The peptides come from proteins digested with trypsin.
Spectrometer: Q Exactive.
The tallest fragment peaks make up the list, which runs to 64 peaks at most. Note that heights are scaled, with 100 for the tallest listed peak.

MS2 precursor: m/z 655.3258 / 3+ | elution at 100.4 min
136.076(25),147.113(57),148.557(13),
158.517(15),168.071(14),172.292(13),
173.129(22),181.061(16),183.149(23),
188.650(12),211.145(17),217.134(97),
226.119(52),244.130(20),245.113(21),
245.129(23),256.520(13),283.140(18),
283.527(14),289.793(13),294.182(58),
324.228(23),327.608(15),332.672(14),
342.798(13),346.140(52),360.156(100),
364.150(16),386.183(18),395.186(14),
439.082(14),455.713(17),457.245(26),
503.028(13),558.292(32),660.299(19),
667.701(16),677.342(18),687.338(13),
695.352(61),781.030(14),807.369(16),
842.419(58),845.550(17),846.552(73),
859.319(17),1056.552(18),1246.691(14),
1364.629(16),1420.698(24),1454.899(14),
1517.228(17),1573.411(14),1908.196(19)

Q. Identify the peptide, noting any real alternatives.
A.
1. GDKPFDFTTLFHTYFK (confidence 0.99)

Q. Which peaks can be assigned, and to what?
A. [(360.156, "int PFD"), (695.352, "y5"), (842.419, "y6"), (294.182, "y2"), (147.113, "y1"), (346.140, "int DFT-H2O"), (558.292, "y4"), (457.245, "y3"), (136.076, "imm(Y)"), (660.299, "b6"), (1056.552, "y8"), (386.183, "int FHT"), (677.342, "y5-H2O"), (283.140, "b3-H2O"), (364.150, "int DFT"), (807.369, "b7"), (395.186, "b7-H2O(2+)")]